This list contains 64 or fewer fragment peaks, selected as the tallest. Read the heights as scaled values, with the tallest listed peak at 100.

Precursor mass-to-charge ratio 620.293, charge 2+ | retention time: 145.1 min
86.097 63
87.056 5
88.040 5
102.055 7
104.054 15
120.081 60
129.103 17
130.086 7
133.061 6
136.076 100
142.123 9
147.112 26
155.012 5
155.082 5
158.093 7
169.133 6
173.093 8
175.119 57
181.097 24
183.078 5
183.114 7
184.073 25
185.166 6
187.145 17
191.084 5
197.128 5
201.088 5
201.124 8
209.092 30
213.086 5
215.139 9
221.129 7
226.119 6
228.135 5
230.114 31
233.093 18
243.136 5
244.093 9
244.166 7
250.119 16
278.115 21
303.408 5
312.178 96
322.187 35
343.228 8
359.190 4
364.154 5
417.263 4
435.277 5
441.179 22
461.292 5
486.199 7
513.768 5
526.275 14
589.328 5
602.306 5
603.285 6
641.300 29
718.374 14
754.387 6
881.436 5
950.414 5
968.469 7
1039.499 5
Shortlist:
  [Gln->pyro-Glu]-QPYNIDVDHR: secure
PTMs: cyclisation to pyroglutamate on the N-terminus
Chemical formula: C54H78N16O18
Calculated mass: 1238.5680 Da
Intensity explained: 50%
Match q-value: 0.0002
Protein's organism: Felis catus
Residues whose order the peaks leave open: Q1-P2, Y3-N4, V7-D8
Peak identities: 136.08: Imm-Y; 312.18: y2; 86.10: Imm-L/I; 175.12: y1; 209.09: b2; 641.30: y5; 181.10: a2; 278.12: internal YN; 250.12: internal YN-CO; 526.28: y4; 158.09: y1-NH3; 486.20: b4; 754.39: y6; 87.06: Imm-N; 88.04: Imm-D; 191.08: b2-H2O; 228.14: internal NI

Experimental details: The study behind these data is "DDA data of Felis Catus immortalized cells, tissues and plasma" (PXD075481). The sample analysed here came from Felis catus. Recorded for this sample: material: brain tissue; health: healthy. Enzyme: trypsin. Note that the data were acquired on Q Exactive HF with HCD fragmentation.